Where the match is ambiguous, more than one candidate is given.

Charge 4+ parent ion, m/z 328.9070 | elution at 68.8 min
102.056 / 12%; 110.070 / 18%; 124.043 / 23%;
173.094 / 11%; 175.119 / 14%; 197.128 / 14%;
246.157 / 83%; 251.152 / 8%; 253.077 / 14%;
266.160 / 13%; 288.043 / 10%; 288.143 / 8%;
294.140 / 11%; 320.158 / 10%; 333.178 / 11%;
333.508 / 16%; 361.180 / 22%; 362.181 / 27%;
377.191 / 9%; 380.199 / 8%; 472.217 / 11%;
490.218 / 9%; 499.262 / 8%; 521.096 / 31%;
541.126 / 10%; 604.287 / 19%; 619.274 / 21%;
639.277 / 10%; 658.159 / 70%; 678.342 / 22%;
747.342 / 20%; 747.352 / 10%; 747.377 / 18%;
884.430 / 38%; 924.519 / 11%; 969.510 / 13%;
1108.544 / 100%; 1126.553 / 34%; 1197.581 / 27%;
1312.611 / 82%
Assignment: DAELHKEEDAR, probability 99%
Modified residues: none
Elemental formula: C53H85N17O22
Theoretical neutral mass: 1311.6055 Da
Explained intensity: 62%
Species: Helicobacter pylori
Peak identities: {"102.056": "Imm-E", "110.070": "Imm-H", "175.119": "y1", "246.157": "y2", "251.152": "internal LH", "266.160": "internal HK", "333.178": "y8^3", "361.180": "y3", "362.181": "internal ELH-18", "380.199": "internal ELH", "472.217": "y4-18", "490.218": "y4", "499.262": "y8^2", "619.274": "y5", "747.352": "y6", "884.430": "y7", "1108.544": "y9-18", "1126.553": "y9", "1197.581": "y10", "1312.611": "parent"}

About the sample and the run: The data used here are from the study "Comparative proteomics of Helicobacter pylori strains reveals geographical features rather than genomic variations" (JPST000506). Sample conditions: organism: Helicobacter pylori. Cleavage enzyme: trypsin.